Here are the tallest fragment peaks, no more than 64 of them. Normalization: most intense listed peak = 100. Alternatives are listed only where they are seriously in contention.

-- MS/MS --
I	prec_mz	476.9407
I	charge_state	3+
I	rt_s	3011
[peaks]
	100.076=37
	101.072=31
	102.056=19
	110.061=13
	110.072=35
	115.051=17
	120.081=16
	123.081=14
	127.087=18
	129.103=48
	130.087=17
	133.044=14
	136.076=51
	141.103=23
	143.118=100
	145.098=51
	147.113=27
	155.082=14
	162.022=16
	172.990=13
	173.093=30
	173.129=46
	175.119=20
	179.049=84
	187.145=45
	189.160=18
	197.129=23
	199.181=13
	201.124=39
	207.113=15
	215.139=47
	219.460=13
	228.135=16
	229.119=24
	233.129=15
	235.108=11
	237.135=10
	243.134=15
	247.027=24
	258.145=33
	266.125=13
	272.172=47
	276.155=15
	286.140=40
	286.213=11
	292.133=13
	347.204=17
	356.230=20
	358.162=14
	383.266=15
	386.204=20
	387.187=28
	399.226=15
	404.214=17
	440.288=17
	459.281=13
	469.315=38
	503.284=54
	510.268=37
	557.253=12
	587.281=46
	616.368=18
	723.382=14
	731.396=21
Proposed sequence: K[GG]LLTQDLVQEK
Confidence: low, 50%
Other contenders: K[GG]LITQDLVQEK (low, 50%)
Mass alone cannot separate the I and L versions.
Fragment ions (top candidate):
101.07 Q immonium
102.06 E immonium
129.10 y1-H2O
130.09 y1-NH3
147.11 y1
258.15 y2-H2O
276.16 y2
356.23 b2
386.20 y3-H2O
387.19 y3-NH3
404.21 y3
469.32 b3
503.28 y4
616.37 y5
731.40 y6

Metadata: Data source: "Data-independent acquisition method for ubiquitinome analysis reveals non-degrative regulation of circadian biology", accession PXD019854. Organism: Homo sapiens. Experimental condition: strain: U2OS; material: cells; treatment: MG132 (proteasome inhibitor); dose: 10 µM; time: 4 h; medium: DMEM with 10% fetal bovine serum; extract: diGly (K-ε-GG) antibody enrichment; fraction: pool P1. Enzyme used for proteolysis: trypsin. The instrument in this experiment was Q Exactive; ions were fragmented by HCD.